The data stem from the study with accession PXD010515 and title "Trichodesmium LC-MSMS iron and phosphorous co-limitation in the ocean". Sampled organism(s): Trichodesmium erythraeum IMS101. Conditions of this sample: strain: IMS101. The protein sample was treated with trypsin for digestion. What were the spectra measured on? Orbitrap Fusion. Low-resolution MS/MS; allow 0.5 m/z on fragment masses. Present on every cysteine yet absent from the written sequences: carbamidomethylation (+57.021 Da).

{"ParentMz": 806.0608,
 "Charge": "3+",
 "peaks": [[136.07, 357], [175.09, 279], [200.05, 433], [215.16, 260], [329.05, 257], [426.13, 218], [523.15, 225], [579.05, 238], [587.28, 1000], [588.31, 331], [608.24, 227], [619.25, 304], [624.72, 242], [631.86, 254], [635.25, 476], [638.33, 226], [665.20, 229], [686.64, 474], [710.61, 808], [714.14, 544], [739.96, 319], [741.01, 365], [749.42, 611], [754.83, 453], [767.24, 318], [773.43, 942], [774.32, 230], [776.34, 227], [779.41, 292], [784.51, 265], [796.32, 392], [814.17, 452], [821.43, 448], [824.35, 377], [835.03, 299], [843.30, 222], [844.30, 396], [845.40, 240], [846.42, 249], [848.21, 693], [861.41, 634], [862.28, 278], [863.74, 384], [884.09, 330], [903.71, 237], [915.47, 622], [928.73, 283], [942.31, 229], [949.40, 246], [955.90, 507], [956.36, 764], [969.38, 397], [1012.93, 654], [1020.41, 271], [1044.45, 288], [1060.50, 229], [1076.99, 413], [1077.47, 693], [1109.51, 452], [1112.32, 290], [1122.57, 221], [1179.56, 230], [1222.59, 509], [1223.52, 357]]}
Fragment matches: y1+ 175.09 | b2+ 200.05 | b3+ 329.05 | y5+ 587.28 | y5+ isotope 588.31 | b12++ 686.64 | y19+++ 739.96 | y6+ 773.43 | y6+ isotope 774.32 | y7+ 844.30 | y7+ isotope 845.40 | y8+ 915.47 | y9+ 1044.45 | y19++ 1109.51
Proposed sequence: AQEINEIRGDM(+15.99)VEAAWGNQIR, 90%
Modifications: oxidation on M11
Share of listed intensity explained: 25%
Bond coverage: 8 of 20
Organism: Trichodesmium erythraeum
Observed mass: 2415.161 Da